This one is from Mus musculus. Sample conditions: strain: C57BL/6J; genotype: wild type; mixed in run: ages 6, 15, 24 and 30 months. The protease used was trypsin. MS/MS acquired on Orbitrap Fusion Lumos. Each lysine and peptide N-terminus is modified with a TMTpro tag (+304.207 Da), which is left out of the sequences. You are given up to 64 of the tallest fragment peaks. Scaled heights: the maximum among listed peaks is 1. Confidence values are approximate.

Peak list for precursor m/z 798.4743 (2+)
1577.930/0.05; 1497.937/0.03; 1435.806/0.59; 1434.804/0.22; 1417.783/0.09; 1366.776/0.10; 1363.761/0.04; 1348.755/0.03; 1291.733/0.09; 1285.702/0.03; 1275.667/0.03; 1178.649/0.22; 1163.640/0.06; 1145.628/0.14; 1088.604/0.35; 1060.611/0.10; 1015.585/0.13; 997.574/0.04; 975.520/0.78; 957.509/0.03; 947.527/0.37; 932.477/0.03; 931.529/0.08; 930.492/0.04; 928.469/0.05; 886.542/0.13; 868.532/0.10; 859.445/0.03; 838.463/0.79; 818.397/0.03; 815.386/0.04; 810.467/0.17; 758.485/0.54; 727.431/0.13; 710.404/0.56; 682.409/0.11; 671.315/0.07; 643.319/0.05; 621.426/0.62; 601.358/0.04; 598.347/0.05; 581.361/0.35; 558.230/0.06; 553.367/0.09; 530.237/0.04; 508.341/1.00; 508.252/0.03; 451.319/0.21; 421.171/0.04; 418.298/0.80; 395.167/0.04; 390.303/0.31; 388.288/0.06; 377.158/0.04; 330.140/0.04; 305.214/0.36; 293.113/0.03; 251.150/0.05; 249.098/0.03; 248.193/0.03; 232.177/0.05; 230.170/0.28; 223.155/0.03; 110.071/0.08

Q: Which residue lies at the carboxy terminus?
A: Lysine, written K.

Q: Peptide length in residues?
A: It contains 8 residues.

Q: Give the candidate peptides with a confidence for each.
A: LYEQHLGK 0.99

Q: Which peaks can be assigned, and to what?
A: imm H = 110.071 | internal HL-28 = 223.155 | internal HL = 251.150 | internal YE = 293.113 | whole tag = 305.214 | internal EQH-18 = 377.158 | a1 = 390.303 | internal EQH = 395.167 | b1 = 418.298 | internal YEQ = 421.171 | y1 = 451.319 | internal EQHL = 508.252 | y2 = 508.341 | a2 = 553.367 | internal YEQH = 558.230 | b2 = 581.361 | y3 = 621.426 | a3 = 682.409 | b3 = 710.404 | y4 = 758.485 | a4 = 810.467 | b4 = 838.463 | y5 = 886.542 | a5 = 947.527 | b5-18 = 957.509 | b5 = 975.520 | y6-18 = 997.574 | y6 = 1015.585 | a6 = 1060.611 | b6 = 1088.604 | b7 = 1145.628 | y7 = 1178.649

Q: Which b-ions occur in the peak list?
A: b1, b2, b3, b4, b5, b6 and b7.

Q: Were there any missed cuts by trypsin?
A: None were missed.

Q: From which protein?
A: Myosin-2 (Myh2, G3UW82), residues 555 to 562 (other genes whose proteins hold it: 2).

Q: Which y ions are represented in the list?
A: y1, y2, y3, y4, y5, y6 and y7.